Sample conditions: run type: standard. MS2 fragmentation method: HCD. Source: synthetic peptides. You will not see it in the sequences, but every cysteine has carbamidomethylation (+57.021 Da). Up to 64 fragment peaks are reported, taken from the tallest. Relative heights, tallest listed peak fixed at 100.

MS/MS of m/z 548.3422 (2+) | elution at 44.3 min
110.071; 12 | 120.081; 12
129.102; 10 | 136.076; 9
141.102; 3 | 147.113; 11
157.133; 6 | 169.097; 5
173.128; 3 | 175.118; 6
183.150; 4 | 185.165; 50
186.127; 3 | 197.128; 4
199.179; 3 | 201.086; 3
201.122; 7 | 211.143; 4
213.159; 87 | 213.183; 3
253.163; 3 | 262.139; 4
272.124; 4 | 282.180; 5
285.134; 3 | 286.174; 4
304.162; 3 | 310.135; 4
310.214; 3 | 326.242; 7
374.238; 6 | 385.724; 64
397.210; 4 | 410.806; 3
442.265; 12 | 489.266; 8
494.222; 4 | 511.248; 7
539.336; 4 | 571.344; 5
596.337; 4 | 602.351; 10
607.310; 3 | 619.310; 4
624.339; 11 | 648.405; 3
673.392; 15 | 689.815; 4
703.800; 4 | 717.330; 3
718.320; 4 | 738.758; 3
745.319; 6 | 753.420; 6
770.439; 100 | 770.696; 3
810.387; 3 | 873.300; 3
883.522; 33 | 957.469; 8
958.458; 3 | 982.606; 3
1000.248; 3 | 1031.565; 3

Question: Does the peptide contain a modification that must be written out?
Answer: Negative.

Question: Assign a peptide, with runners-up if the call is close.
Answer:
1. IVLPAIDNIK | secure

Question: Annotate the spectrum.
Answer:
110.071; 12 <?> | 120.081; 12 <?>
129.102; 10 <y1-18> | 136.076; 9 <?>
141.102; 3 <int. PA-28> | 147.113; 11 <y1>
157.133; 6 <?> | 169.097; 5 <int. PA>
173.128; 3 <?> | 175.118; 6 <?>
183.150; 4 <int. LP-28> | 185.165; 50 <a2>
186.127; 3 <?> | 197.128; 4 <?>
199.179; 3 <?> | 201.086; 3 <?>
201.122; 7 <?> | 211.143; 4 <int. LP>
213.159; 87 <b2> | 213.183; 3 <?>
253.163; 3 <?> | 262.139; 4 <?>
272.124; 4 <?> | 282.180; 5 <int. LPA>
285.134; 3 <?> | 286.174; 4 <?>
304.162; 3 <?> | 310.135; 4 <?>
310.214; 3 <int. VLP> | 326.242; 7 <b3>
374.238; 6 <y3> | 385.724; 64 <y7^2+>
397.210; 4 <int. PAID> | 410.806; 3 <?>
442.265; 12 <y8^2+> | 489.266; 8 <y4>
494.222; 4 <?> | 511.248; 7 <int. PAIDN>
539.336; 4 <p-18^2+> | 571.344; 5 <?>
596.337; 4 <?> | 602.351; 10 <y5>
607.310; 3 <?> | 619.310; 4 <?>
624.339; 11 <int. PAIDNI> | 648.405; 3 <?>
673.392; 15 <y6> | 689.815; 4 <?>
703.800; 4 <?> | 717.330; 3 <?>
718.320; 4 <?> | 738.758; 3 <?>
745.319; 6 <?> | 753.420; 6 <y7-17>
770.439; 100 <y7> | 770.696; 3 <?>
810.387; 3 <?> | 873.300; 3 <?>
883.522; 33 <y8> | 957.469; 8 <?>
958.458; 3 <?> | 982.606; 3 <?>
1000.248; 3 <?> | 1031.565; 3 <?>

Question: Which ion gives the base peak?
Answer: m/z: 770.439 | Ion: y7 | Description: the last 7 residues (PAIDNIK), charge 1+